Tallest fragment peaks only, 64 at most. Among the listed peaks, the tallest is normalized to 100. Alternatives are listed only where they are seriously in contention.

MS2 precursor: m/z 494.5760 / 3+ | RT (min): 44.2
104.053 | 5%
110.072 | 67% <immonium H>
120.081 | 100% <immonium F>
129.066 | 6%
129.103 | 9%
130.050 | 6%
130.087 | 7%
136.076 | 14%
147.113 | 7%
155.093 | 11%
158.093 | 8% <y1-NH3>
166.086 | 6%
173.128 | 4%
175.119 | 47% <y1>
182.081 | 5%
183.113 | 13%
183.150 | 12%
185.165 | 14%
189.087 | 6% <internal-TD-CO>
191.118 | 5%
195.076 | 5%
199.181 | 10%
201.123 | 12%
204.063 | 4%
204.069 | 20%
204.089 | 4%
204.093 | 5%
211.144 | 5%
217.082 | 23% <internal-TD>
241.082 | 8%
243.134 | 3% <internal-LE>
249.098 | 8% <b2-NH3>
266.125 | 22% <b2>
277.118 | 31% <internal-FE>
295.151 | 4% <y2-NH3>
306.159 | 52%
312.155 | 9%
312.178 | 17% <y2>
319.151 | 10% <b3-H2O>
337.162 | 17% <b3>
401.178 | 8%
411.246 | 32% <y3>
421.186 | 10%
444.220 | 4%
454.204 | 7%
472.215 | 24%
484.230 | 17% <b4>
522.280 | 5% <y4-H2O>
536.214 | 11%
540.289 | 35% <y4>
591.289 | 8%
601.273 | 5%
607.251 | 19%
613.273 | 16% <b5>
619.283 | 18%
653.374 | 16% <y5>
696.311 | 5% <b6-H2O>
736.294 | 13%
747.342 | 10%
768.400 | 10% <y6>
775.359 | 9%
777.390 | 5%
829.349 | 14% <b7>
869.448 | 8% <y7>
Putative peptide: HQAFETDLEVHR
Conf.: 0.99
Not ruled out: -
Modified residues: none
Formula: C64H96N20O21
Theoretical neutral mass: 1480.7059 Da
Error: +0.2 ppm
Order taken from the database: H1-Q2

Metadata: Proteins were cut into peptides with trypsin. Tandem mass spectra were obtained on Q Exactive.